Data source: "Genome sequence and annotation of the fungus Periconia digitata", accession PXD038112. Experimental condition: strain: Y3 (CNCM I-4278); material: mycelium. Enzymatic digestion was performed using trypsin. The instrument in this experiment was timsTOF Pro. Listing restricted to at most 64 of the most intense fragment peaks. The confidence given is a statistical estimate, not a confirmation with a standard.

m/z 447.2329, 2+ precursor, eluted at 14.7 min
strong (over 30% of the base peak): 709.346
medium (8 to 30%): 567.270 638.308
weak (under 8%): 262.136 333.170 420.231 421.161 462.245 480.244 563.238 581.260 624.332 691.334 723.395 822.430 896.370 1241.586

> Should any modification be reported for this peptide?
The answer is no.

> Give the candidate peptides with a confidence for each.
AIAASFADK (0.99)

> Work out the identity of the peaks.
y2 262.136, y3 333.170, y4 480.244, y5 567.270, y6 638.308, y7-H2O 691.334, y7 709.346, y8 822.430

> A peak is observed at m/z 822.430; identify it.
At m/z 822.430: y8, corresponding to the last 8 residues (IAASFADK), charge 1+.

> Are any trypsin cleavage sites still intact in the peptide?
No.

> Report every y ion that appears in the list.
y2, y3, y4, y5, y6, y7 and y8.

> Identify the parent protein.
Profilin (PDIGIT_LOCUS13655, A0A9W4URF3), residues 144 to 152.